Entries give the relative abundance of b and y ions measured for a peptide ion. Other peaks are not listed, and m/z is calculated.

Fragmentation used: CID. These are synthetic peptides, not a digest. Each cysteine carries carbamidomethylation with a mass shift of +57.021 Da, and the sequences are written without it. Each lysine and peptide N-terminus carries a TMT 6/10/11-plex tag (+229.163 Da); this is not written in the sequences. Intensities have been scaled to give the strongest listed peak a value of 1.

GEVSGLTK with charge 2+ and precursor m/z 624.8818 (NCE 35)
(287.192,0.157) = b1, (324.218,0.029) = y4++, (367.734,0.029) = y5++, (376.276,0.829) = y1, (416.234,0.857) = b2, (417.268,0.100) = y6++, (477.323,0.514) = y2, (515.303,0.643) = b3,
(590.407,0.157) = y3, (602.335,0.700) = b4, (647.429,0.457) = y4, (659.356,0.171) = b5, (734.461,1.000) = y5, (772.440,0.386) = b6, (833.529,0.614) = y6, (873.488,0.500) = b7,
(962.572,0.143) = y7

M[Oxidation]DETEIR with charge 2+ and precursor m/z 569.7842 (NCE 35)
(175.119,0.150) = y1, (288.203,0.990) = y2, (377.206,0.080) = b1, (417.246,0.070) = y3, (492.233,0.640) = b2, (518.293,0.350) = y4, (621.275,0.230) = b3, (647.336,0.700) = y5,
(722.323,0.040) = b4, (762.363,0.110) = y6, (851.365,1.000) = b5, (964.449,0.320) = b6

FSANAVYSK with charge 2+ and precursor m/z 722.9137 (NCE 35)
(376.276,0.290) = y1, (377.239,0.310) = b1, (463.308,0.510) = y2, (464.271,0.270) = b2, (535.308,0.270) = b3, (626.371,1.000) = y3, (649.351,0.830) = b4, (725.440,0.020) = y4,
(796.477,0.430) = y5, (819.456,0.840) = b6, (910.520,0.530) = y6, (981.557,0.370) = y7, (982.520,0.350) = b7, (1068.589,0.680) = y8, (1069.552,0.250) = b8

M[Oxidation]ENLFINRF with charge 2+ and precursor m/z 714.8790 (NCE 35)
(322.187,0.062) = y2, (377.206,0.092) = b1, (436.230,0.138) = y3, (506.248,0.200) = b2, (549.314,0.108) = y4, (620.291,0.062) = b3, (632.339,1.000) = b8++, (696.383,0.277) = y5,
(733.375,0.200) = b4, (809.467,0.092) = y6, (880.444,0.492) = b5, (923.510,0.615) = y7, (993.528,0.369) = b6, (1052.552,0.292) = y8, (1107.571,0.108) = b7

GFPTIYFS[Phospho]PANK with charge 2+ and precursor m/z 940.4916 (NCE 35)
(287.192,0.020) = b1, (376.276,0.300) = y1, (434.260,0.190) = b2, (486.741,0.010) = y6++, (490.319,0.120) = y2, (531.313,0.030) = b3, (561.356,0.080) = y3, (568.273,0.010) = y7++,
(624.815,0.030) = y8++, (632.361,0.090) = b4, (658.409,1.000) = y4, (675.339,0.060) = y9++, (723.865,0.070) = y10++, (745.445,0.240) = b5, (797.399,0.090) = y11++, (825.407,0.120) = y5,
(908.508,0.850) = b6, (972.475,0.050) = y6, (1055.576,0.120) = b7, (1135.539,0.090) = y7, (1222.575,0.040) = b8, (1248.623,0.030) = y8, (1319.627,0.010) = b9, (1349.670,0.110) = y9,
(1390.665,0.050) = b10, (1446.723,0.090) = y10, (1504.708,0.090) = b11, (1593.792,0.020) = y11